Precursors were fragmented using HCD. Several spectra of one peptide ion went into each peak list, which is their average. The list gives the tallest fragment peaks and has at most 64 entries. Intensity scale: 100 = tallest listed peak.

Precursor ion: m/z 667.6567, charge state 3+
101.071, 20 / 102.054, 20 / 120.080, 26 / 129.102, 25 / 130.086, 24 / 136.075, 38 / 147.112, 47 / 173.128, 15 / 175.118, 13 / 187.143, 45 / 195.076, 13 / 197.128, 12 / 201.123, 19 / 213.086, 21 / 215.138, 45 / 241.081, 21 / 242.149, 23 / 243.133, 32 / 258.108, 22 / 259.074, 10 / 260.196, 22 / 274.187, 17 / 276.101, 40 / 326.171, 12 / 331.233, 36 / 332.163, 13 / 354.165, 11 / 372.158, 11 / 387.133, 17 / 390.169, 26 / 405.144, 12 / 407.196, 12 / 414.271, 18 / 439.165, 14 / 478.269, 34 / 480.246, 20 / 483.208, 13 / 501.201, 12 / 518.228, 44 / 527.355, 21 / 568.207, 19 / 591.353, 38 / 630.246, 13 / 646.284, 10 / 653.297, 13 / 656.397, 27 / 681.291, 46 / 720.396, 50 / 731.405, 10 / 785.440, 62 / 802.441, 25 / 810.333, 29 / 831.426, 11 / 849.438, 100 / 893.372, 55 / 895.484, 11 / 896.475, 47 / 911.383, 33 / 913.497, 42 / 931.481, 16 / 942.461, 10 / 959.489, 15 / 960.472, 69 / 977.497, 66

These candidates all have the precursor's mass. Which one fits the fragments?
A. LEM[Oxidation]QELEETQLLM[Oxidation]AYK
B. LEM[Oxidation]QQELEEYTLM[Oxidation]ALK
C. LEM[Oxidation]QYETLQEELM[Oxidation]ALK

C.

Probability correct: 99%
Fragment matches:
147.112 y1
260.196 y2
331.233 y3
478.269 y4
591.353 y5
720.396 y6
849.438 y7
977.497 y8
243.133 b2
390.169 b3
518.228 b4
681.291 b5
810.333 b6
911.383 b7
129.102 y1-H2O
130.086 y1-NH3
414.271 y4-CH4SO
527.355 y5-CH4SO
656.397 y6-CH4SO
785.440 y7-CH4SO
831.426 y7-H2O
913.497 y8-CH4SO
959.489 y8-H2O
960.472 y8-NH3
480.246 y8-H2O²⁺
326.171 b3-CH4SO
372.158 b3-H2O
501.201 b4-NH3
893.372 b7-H2O
215.138 a2
653.297 a5
242.149 internal-LQ
258.108 internal-QE
276.101 internal-M[Oxidation]Q
332.163 internal-LM[Oxidation]A
387.133 internal-EM[Oxidation]Q-H2O
405.144 internal-EM[Oxidation]Q
439.165 internal-M[Oxidation]QY
568.207 internal-EM[Oxidation]QY
101.071 Imm-Q
102.054 Imm-E
136.075 Imm-Y